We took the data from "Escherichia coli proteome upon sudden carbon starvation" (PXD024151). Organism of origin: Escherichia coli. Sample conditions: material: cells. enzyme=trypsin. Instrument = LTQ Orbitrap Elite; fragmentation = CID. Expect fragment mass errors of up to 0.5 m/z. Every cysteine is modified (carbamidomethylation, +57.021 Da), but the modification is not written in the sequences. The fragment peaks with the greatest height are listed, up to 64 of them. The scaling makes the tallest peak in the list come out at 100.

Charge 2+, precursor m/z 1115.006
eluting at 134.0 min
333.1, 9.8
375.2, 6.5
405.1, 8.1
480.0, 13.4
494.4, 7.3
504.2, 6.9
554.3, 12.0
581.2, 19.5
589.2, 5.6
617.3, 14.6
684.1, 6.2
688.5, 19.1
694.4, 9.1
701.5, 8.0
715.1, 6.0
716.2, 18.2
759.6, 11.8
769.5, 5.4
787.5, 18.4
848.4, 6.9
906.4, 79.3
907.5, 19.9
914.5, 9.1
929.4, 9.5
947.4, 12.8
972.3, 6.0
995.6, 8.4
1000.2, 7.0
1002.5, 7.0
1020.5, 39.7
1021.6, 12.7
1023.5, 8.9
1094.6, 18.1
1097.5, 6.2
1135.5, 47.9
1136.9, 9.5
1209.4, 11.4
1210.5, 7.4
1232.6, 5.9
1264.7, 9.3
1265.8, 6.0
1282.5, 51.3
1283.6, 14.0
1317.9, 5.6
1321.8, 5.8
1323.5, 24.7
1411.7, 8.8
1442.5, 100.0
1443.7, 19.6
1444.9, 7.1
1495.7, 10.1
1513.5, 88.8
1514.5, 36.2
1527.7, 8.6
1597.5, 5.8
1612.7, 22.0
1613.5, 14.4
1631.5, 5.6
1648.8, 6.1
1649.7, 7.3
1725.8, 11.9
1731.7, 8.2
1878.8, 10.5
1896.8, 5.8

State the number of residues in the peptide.
Peptide length = 19 residues.

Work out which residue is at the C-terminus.
Arginine, written R.

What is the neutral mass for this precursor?
Computed: 2227.997 Da. Method: (m/z − 1.00728) × 2.

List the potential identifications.
VCDELVACFDNPDLTFSAR
Certainty: 99%
Lower-ranked matches: -

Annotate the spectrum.
y3 (333.1), b3 (375.2), y4 (480.0), b4 (504.2), y5 (581.2), a5 (589.2), b5 (617.3), y6 (694.4), b6 (716.2), b7 (787.5), y8 (906.4), y8 isotope (907.5), b8-H2O (929.4), b8 (947.4), y9-H2O (1002.5), y9 (1020.5), y9 isotope (1021.6), y10 (1135.5), b10 (1209.4), b10 isotope (1210.5), y11 (1282.5), y11 isotope (1283.6), b11 (1323.5), y12 (1442.5), y12 isotope (1443.7), y13 (1513.5), y13 isotope (1514.5), y14 (1612.7), y14 isotope (1613.5), b14-NH3 (1631.5), b14 (1648.8), b14 isotope (1649.7), y15 (1725.8), b15-H2O (1731.7), b16-H2O (1878.8), b16 (1896.8)

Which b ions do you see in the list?
b3, b4, b5, b6, b7, b8, b10, b11, b14 and b16.

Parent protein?
Glutamate--cysteine ligase (gshA, Q8X900), residues 432 to 450.

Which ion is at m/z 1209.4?
m/z 1209.4 is identified as b10, representing the first 10 residues (VCDELVACFD), charge 1+.

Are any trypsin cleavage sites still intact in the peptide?
There are none.